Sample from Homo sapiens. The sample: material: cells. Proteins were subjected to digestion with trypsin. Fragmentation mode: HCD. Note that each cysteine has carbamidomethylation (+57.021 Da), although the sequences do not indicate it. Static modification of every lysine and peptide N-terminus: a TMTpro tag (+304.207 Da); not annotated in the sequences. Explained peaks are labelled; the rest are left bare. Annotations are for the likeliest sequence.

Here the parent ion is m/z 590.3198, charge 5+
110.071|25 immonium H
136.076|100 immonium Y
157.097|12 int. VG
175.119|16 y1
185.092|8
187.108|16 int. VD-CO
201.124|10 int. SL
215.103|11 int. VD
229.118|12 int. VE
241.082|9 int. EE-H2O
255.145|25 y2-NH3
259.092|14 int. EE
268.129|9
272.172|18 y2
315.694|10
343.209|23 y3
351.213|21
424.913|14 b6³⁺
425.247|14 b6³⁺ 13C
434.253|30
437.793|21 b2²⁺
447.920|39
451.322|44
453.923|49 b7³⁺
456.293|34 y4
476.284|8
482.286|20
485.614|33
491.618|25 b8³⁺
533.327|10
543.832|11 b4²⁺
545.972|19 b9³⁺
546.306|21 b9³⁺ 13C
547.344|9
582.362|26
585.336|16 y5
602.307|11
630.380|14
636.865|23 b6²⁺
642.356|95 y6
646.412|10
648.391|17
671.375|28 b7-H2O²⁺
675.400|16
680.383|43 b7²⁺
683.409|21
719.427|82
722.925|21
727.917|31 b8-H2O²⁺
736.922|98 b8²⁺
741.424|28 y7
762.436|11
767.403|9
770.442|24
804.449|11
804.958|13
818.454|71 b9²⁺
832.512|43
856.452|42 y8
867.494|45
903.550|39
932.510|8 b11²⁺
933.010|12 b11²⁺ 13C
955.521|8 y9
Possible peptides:
  KHPDADSLYVEEVDVGEIAPR - 99%
Formula: C118[13C]14H209N29[15N]4O42
Precursor error: +1.4 ppm
Matched intensity: 61%
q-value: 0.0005
Taxon: Homo sapiens
Measured neutral mass: 2946.563 Da